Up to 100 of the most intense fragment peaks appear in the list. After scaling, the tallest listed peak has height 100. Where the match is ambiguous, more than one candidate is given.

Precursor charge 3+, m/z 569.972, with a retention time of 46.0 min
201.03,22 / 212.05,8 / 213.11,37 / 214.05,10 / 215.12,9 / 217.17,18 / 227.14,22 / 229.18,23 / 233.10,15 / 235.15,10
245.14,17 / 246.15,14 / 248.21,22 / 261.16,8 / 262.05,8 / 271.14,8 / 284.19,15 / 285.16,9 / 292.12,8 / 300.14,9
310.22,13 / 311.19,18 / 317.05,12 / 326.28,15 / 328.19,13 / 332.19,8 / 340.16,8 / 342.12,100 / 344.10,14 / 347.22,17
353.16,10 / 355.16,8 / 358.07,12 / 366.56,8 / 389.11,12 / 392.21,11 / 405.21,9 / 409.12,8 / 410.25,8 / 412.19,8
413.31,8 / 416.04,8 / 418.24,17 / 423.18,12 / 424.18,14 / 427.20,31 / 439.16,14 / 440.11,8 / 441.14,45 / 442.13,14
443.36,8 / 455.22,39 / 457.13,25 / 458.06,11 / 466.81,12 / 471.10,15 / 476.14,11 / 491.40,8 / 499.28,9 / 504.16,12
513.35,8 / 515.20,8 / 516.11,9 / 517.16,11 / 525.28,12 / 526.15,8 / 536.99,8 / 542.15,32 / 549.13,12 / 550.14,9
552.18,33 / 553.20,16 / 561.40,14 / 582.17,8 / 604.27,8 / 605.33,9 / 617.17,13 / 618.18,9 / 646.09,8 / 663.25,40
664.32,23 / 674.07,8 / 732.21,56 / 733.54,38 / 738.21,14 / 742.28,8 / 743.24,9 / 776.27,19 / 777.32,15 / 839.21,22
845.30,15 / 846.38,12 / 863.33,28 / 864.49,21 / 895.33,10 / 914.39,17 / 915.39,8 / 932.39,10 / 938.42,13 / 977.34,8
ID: KYPDIDISLNMAVTK (firm, 99%)
Mods: none
Formula: C76H126N18O24S
Calculated mass: 1706.8913 Da
Intensity explained: 22%
Cleavages seen: 12 of 14
Protein: Putative peptide biosynthesis protein YydG (yydG, Q45595)
Residues: 138-152
Neutral mass: 1706.894 Da
Fragment assignments: b6 732.21, y6 663.25, y8 863.33, y6 M+1 664.32, y2 248.21, y7 776.27, y4 418.24, y3 347.22, b7 845.30, b5 617.17, y5 549.13, b7 2+ or y8-H2O 2+ 423.18, b4 504.16, b3 389.11, b8 2+ 466.81, b8 932.39, b2 292.12, y6 2+ 332.19

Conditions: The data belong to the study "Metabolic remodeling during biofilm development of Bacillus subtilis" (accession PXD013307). Species of origin: Bacillus subtilis subsp. subtilis NCIB 3610 = ATCC 6051 = DSM 10. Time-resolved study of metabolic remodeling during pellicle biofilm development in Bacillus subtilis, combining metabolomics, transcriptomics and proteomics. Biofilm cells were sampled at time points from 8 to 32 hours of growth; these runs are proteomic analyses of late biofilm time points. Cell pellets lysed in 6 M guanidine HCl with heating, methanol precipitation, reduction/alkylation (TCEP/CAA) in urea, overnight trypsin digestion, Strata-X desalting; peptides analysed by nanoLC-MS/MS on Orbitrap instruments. Sample details: strain: NCIB 3610; material: pellicle biofilm cells; time: 28 h. Enzymatic digestion was performed using trypsin. The data were collected using HCD fragmentation. Fragment tolerance: 0.5 m/z.